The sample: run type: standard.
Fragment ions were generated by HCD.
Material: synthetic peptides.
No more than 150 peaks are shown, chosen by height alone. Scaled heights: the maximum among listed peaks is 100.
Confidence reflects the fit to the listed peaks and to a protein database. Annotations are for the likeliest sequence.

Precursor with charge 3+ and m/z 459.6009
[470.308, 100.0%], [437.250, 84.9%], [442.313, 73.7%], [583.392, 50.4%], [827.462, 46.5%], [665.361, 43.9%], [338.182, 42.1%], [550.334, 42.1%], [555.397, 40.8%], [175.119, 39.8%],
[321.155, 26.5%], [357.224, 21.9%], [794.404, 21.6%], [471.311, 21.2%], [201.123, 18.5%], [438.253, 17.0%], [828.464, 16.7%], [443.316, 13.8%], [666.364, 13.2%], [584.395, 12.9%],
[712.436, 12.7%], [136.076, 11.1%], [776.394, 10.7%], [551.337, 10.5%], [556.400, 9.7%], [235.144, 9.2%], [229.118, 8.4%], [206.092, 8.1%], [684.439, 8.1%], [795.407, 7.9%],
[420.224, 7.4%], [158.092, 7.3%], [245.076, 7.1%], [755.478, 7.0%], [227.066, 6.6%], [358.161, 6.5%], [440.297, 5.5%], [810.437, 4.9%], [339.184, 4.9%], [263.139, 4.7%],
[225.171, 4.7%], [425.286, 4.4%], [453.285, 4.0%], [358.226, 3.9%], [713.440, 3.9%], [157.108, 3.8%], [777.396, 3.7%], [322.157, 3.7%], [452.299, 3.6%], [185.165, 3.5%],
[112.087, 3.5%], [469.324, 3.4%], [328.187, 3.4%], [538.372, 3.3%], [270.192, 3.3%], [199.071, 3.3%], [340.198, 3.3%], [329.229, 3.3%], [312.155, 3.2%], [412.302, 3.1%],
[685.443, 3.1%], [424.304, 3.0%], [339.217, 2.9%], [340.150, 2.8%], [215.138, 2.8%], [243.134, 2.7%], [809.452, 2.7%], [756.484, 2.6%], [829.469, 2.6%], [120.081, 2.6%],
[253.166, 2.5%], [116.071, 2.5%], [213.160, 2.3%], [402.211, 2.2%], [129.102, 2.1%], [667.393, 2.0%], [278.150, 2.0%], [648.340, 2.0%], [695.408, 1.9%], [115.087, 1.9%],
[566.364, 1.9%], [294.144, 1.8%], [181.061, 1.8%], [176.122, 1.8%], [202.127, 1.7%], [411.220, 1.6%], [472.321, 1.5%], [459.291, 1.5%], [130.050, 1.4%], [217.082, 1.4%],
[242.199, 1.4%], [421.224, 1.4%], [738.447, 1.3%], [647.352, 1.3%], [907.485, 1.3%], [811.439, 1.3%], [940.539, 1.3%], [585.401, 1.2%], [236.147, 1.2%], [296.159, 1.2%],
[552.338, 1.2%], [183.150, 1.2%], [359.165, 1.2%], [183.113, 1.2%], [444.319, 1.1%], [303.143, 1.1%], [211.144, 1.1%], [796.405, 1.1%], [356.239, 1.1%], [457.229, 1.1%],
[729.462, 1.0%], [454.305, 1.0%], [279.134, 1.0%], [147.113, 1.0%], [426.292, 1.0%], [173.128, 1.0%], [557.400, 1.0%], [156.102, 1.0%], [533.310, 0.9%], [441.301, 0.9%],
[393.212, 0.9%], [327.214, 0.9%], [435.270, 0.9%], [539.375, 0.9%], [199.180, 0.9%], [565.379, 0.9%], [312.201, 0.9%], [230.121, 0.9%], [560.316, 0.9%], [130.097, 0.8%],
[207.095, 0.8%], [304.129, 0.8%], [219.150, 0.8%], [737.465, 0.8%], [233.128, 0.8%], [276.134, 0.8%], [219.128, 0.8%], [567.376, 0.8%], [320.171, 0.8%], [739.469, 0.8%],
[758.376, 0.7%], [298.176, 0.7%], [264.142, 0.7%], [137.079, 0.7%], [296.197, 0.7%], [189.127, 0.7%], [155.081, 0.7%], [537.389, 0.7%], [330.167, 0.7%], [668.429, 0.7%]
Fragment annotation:
175.12  y1
338.18  y2
437.25  y3
219.13  y3^2
550.33  y4
665.36  y5
794.40  y6
907.49  y7
270.19  b2
357.22  b3
470.31  b4
583.39  b5
712.44  b6
827.46  b7
940.54  b8
157.11  y1-H2O
158.09  y1-NH3
320.17  y2-H2O
321.16  y2-NH3
420.22  y3-NH3
533.31  y4-NH3
647.35  y5-H2O
648.34  y5-NH3
776.39  y6-H2O
253.17  b2-NH3
339.22  b3-H2O
340.20  b3-NH3
452.30  b4-H2O
453.29  b4-NH3
565.38  b5-H2O
566.36  b5-NH3
695.41  b6-NH3
809.45  b7-H2O
810.44  b7-NH3
242.20  a2
329.23  a3
442.31  a4
555.40  a5
684.44  a6
173.13  LS-CO internal
183.11  LS-H2O internal
185.17  IV-CO internal
201.12  LS internal
213.16  IV internal
215.14  LE-CO internal
217.08  ED-CO internal
227.07  ED-H2O internal
229.12  DI internal
235.14  VY-CO internal
243.13  LE internal
245.08  ED internal
263.14  VY internal
328.19  DIV internal
340.15  LED-H2O internal
358.16  LED internal
457.23  EDIV internal
112.09  R-NH3 immonium
136.08  Y immonium
137.08  Y immonium isotope
176.12  y1 isotope
202.13  LS internal isotope
230.12  DI internal isotope
236.15  VY-CO internal isotope
264.14  VY internal isotope
322.16  y2-NH3 isotope
339.18  y2 isotope
358.23  b3 isotope
359.17  LED internal isotope
421.22  y3-NH3 isotope
438.25  y3 isotope
443.32  a4 isotope
444.32  a4 2nd isotope
471.31  b4 isotope
551.34  y4 isotope
552.34  y4 2nd isotope
556.40  a5 isotope
557.40  a5 2nd isotope
584.40  b5 isotope
585.40  b5 2nd isotope
666.36  y5 isotope
685.44  a6 isotope
713.44  b6 isotope
777.40  y6-H2O isotope
795.41  y6 isotope
796.41  y6 2nd isotope
811.44  b7-NH3 isotope
828.46  b7 isotope
829.47  b7 2nd isotope
Sequence: RLSLLEDIVYR (confidence 99%)
Modifications: none | Formula: C62H105N17O18 | Error: -1.1 ppm | Share of listed intensity explained: 90% | Bond coverage: 9 of 10 | Precursor neutral mass: 1375.781 Da | Residues whose order the peaks leave open: R1-L2